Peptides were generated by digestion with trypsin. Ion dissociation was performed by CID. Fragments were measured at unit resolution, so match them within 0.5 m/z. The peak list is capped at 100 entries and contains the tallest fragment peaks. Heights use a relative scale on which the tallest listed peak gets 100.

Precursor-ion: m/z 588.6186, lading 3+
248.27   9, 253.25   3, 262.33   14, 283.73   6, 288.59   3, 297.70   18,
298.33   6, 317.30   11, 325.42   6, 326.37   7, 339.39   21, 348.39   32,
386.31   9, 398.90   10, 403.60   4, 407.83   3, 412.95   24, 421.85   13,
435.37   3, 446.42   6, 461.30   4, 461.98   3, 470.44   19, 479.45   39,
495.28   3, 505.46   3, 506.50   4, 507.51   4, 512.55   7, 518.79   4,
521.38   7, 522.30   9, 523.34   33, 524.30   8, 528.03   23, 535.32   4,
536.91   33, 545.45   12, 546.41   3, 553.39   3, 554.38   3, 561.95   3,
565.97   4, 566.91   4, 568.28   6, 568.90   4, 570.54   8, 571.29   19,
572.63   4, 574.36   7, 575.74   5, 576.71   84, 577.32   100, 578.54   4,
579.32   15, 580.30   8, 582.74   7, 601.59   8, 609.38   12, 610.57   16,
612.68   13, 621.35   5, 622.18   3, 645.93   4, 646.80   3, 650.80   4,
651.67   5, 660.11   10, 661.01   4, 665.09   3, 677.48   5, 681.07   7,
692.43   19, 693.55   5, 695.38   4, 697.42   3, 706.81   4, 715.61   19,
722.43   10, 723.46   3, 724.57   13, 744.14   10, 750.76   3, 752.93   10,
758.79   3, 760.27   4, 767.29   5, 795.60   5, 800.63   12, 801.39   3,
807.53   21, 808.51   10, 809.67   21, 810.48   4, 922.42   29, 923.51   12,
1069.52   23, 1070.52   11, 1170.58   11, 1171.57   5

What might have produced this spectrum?
NRDHATFDDFVEGLK (99%)

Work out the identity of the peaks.
* 262.33 = b4++
* 297.70 = b5++
* 317.30 = y3
* 348.39 = b6++
* 386.31 = b3
* 412.95 = b7-H2O++
* 421.85 = b7++
* 446.42 = y4
* 461.98 = y8++
* 470.44 = b8-H2O++
* 479.45 = b8++
* 523.34 = b4
* 524.30 = b4 isotope
* 535.32 = y9++
* 536.91 = b9++
* 545.45 = y5
* 546.41 = y5 isotope
* 610.57 = b10++
* 621.35 = y11++
* 660.11 = b11++
* 692.43 = y6
* 693.55 = y6 isotope
* 695.38 = b6
* 724.57 = b12++
* 752.93 = b13++
* 800.63 = b14-H2O++
* 807.53 = y7
* 808.51 = y7 isotope
* 809.67 = b14++
* 922.42 = y8
* 923.51 = y8 isotope
* 1069.52 = y9
* 1070.52 = y9 isotope
* 1170.58 = y10
* 1171.57 = y10 isotope

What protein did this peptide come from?
Sulfhydryl light chain (CGI_10012156, K1QK68), residues 98 to 112 (other genes whose proteins hold it: 9).

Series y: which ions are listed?
y3, y4, y5, y6, y7, y8, y9, y10 and y11.

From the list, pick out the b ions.
b3, b4, b5, b6, b7, b8, b9, b10, b11, b12, b13 and b14.

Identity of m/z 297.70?
The ion at m/z 297.70 is b5++, corresponding to the first 5 residues (NRDHA), charge 2+.